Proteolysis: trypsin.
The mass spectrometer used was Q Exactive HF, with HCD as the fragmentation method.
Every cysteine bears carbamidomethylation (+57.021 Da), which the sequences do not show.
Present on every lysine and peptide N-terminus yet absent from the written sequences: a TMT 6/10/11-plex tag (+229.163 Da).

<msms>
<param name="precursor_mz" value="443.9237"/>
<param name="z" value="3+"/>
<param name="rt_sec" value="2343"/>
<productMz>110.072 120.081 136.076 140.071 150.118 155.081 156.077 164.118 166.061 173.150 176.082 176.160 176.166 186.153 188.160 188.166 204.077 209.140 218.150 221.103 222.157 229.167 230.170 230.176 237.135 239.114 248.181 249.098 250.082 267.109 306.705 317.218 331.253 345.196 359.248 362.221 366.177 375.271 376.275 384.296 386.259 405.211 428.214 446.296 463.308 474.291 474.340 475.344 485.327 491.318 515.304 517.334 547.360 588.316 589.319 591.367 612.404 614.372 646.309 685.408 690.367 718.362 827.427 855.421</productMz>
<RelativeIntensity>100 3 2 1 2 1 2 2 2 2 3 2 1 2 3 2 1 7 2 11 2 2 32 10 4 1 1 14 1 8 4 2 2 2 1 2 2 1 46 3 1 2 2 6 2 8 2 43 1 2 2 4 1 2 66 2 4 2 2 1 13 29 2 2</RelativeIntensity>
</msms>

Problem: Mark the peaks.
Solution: 376.28: y1 +K | 475.34: y2 +V | 612.40: y3 +H | 306.71: y3²⁺ | 474.29: b2 +PF | 589.32: b3 +D | 718.36: b4 +E | 855.42: b5 +H | 428.21: b5²⁺ | 359.25: y1-NH3 | 362.22: y4-H2O²⁺ | 446.30: a2 | 690.37: a4 | 827.43: a5 | 209.14: HV-CO internal | 237.14: HV internal | 239.11: EH-CO internal | 249.10: EH-H2O internal | 267.11: EH internal | 366.18: EHV internal | 110.07: immonium H | 120.08: immonium F | 230.17: tag ion

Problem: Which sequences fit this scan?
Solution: PFDEHVK
ID confidence: 95%

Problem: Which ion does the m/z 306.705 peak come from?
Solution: The ion y3²⁺ gives the peak at m/z 306.705; it corresponds to the last 3 residues (HVK), charge 2+.

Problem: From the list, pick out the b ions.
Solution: b2, b3, b4 and b5.